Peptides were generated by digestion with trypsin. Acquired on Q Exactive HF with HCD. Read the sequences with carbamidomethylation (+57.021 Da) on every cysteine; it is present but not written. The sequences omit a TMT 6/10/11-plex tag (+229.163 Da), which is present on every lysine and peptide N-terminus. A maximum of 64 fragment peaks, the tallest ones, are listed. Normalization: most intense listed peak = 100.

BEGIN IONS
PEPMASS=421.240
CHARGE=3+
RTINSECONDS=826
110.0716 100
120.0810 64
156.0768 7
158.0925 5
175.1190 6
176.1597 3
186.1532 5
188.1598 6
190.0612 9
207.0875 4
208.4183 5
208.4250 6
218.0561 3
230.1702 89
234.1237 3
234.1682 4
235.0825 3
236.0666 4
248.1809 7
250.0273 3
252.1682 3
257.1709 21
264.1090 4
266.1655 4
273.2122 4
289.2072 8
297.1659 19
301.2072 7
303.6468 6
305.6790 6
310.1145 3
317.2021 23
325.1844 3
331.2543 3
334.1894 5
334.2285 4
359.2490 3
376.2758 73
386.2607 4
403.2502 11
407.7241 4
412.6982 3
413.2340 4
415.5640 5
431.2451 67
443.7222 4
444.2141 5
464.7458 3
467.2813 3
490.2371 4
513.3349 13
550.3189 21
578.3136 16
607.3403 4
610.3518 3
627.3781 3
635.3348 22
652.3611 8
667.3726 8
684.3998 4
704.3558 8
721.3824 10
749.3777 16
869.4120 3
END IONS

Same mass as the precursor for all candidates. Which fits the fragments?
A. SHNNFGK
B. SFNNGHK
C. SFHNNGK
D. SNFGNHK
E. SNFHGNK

Candidate D, SNFGNHK. Number of matched b and y ions: 3 for A, 8 for B, 3 for C, 11 for D and 6 for E.

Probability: 0.99
Labelled peaks: 110.07: immonium H, 120.08: immonium F, 230.17: tag ion, 257.17: y2 2+, 289.21: a1, 305.68: y3-NH3 2+, 317.20: b1, 334.19: y4-NH3 2+, 359.25: y1-NH3, 376.28: y1, 403.25: a2, 407.72: y5-NH3 2+, 413.23: b2-H2O, 415.56: precursor-NH3 3+, 431.25: b2, 443.72: b6 2+, 464.75: y6-NH3 2+, 513.33: y2, 550.32: a3, 578.31: b3, 607.34: a4, 610.35: y3-NH3, 627.38: y3, 635.33: b4, 667.37: y4-NH3, 684.40: y4, 721.38: a5, 749.38: b5, 869.41: b6-NH3